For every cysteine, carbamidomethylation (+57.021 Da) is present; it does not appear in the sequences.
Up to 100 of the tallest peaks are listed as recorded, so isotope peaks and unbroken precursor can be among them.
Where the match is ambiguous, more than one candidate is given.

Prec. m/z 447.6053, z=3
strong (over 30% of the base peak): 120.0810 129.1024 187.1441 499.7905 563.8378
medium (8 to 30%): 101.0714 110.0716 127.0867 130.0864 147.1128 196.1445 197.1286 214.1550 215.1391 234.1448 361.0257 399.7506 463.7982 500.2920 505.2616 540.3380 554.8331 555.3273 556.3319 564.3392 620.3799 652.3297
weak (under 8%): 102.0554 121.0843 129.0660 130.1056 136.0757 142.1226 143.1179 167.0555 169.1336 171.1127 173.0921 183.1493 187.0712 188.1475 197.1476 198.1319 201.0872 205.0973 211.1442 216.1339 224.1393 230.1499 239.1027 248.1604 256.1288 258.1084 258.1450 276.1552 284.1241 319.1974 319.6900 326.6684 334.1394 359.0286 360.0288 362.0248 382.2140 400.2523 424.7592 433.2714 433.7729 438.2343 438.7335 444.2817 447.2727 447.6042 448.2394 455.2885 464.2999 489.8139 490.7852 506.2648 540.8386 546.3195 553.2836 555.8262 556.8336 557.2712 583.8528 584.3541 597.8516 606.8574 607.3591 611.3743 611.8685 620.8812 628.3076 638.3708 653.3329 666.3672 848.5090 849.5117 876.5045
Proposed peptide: TIAEGRRIPISK
Conf.: 99%
Mods: none | Intensity explained: 52% | Backbone bonds with an ion: 6 of 11 | Protein match: Signal recognition particle 19 kDa protein (Srp19, Q9D7A6) | Order not fixed by the main ion series: A3-E4, G5-I8, P9-I10
Annotated peaks: a2 (187.1441), y10++ (563.8378), y1-H2O (129.1024), y10++ isotope (564.3392), y1-NH3 (130.0864), y1 (147.1128), b2-H2O (197.1286), y10-NH3++ (555.3273), y11++ (620.3799), y2 (234.1448), b2 (215.1391), y8++ (463.7982), y5-NH3 (540.3380), y10-H2O++ (554.8331), y10-NH3++ 2nd isotope (556.3319), y11++ isotope (620.8812), y10-NH3++ isotope (555.8262), a2 isotope (188.1475), IP-CO internal (183.1493), y10-NH3++ 3rd isotope (556.8336), y2-H2O (216.1339), y8++ isotope (464.2999), y4 (444.2817), AE-CO internal (173.0921), immonium E (102.0554), b11++ (597.8516), AEG internal (258.1084), precursor+++ (447.6042), y11-NH3++ (611.8685), b2-H2O isotope (198.1319), AE internal (201.0872), IP internal (211.1442), y8-NH3++ (455.2885), EG internal (187.0712), y11-H2O++ (611.3743), y1-H2O isotope (130.1056)

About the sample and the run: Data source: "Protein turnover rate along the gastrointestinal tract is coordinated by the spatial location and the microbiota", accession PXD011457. Sample origin: Mus musculus. Experimental condition: fraction: SAX fraction pH 11. Enzyme used for proteolysis: trypsin. Tandem mass spectra were obtained by HCD.